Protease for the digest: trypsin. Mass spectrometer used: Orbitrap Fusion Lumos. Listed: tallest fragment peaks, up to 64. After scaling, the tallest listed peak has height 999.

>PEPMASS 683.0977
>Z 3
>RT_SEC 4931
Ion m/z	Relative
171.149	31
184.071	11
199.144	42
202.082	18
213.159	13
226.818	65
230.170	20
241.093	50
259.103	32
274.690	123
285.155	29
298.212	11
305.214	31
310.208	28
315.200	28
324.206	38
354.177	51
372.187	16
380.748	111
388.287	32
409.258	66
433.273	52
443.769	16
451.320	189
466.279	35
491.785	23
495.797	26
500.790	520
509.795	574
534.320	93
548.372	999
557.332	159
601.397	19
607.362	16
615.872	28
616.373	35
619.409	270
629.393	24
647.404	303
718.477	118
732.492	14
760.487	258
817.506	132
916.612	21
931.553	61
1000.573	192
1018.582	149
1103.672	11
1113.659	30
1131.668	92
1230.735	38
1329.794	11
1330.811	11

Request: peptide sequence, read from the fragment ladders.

The precursor at m/z 683.0977 with charge 3+ has a neutral mass of 2046.271 Da.

y ladder, starting at 19.018 for water plus a proton, read from the C-terminus:
y1 451.320: +432.302 = K(+304.21)
y2 548.372: +97.052 = P
y3 619.409: +71.037 = A
y4 718.477: +99.068 = V
y6 916.612: +198.135 = a gap consistent with V + V
Final y -> MH+: 1130.67 = a stretch of undetermined residues

b series, reading in from the N-terminus, initial value a proton (1.007):
b1 433.273: +432.266 = Q with the terminal +304.21
b2 534.320: +101.047 = T
b3 647.404: +113.084 = L/I
b4 760.487: +113.083 = L/I
b5 817.506: +57.019 = G
b6 931.553: +114.047 = N
b7 1018.582: +87.029 = S
b8 1131.668: +113.086 = L/I
b9 1230.735: +99.067 = V
b10 1329.794: +99.059 = V

Answer: the peptide is (+304.21)-QTLLGNSLVVVAPK(+304.21), with calculated mass 2046.270 Da. Note that the steps do not separate L from I.

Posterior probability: 99%
Interpreted peaks: y2 at 548.372, b3 at 647.404, y3 at 619.409, b4 at 760.487, b7-18 at 1000.573, y1 at 451.320, b7 at 1018.582, b5 at 817.506, y2^2+ at 274.690, y4 at 718.477, b2 at 534.320, b8 at 1131.668, b6 at 931.553, b1 at 433.273, int GNS-18 at 241.093, int VV at 199.144, b9 at 1230.735, int GNS at 259.103, intact tag at 305.214, int VV-28 at 171.149, b8-18 at 1113.659, int LGN at 285.155, y3^2+ at 310.208, b3-18 at 629.393, y6 at 916.612, y3-18 at 601.397, int NS at 202.082, int LGNS at 372.187, a4 at 732.492, int LV at 213.159, a8 at 1103.672, int NS-18 at 184.071, int VVV at 298.212, b10 at 1329.794